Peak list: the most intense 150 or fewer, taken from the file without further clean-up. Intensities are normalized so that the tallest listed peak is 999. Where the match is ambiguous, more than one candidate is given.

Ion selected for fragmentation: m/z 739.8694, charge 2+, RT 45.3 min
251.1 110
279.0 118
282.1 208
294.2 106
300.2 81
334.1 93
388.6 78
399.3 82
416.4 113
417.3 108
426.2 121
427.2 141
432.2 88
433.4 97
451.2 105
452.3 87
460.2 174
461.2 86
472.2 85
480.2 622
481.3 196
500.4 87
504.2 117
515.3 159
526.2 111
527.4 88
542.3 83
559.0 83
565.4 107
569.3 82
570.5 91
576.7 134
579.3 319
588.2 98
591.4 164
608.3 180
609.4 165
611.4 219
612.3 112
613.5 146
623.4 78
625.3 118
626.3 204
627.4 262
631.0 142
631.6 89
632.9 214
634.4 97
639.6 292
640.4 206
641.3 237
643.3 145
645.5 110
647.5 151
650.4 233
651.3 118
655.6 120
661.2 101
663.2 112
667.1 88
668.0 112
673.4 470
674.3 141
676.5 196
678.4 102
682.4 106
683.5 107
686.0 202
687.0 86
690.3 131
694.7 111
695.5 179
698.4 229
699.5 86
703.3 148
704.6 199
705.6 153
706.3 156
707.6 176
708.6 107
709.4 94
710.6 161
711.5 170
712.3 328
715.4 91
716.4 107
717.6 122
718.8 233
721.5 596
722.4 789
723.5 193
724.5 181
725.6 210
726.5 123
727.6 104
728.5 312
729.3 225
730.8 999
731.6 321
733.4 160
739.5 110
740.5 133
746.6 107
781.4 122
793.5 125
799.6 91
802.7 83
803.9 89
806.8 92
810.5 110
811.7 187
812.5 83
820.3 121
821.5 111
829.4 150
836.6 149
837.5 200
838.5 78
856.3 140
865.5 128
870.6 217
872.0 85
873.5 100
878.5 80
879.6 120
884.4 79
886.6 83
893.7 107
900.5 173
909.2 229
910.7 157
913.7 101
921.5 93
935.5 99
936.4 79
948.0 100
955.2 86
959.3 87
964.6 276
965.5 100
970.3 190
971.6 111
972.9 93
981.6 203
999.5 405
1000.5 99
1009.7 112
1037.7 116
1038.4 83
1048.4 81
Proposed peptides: {"LSADQQVSAVWM(+15.99)K": "99%"}
Calculated monoisotopic mass: 1477.7235 Da
Precursor mass error: +0.5 ppm
Explained intensity: 18%
Backbone bonds with an ion: 6 of 12
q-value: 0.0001
Order not fixed by the main ion series: L1-Q5, V7-S8, M12-K13
Peak identities:
- y2 +M(+15.99)K, 294.2
- y3 +W, 480.2
- y4 +V, 579.3
- y5 +A, 650.4
- y8 +QVS, 964.6
- b5, 515.3
- b6 +Q, 643.3
- b8 +VS, 829.4
- b9 +A, 900.5
- b10 +V, 999.5
- b6-NH3, 626.3
- precursor-H2O++, 730.8
- y3 isotope, 481.3
- y5 isotope, 651.3
- y8 isotope, 965.5
- b10 isotope, 1000.5

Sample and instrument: The material is from Cutibacterium granulosum DSM 20700. Protease used: trypsin. Which instrument and fragmentation? Orbitrap Fusion Lumos and CID. Expect fragment mass errors of up to 0.5 m/z.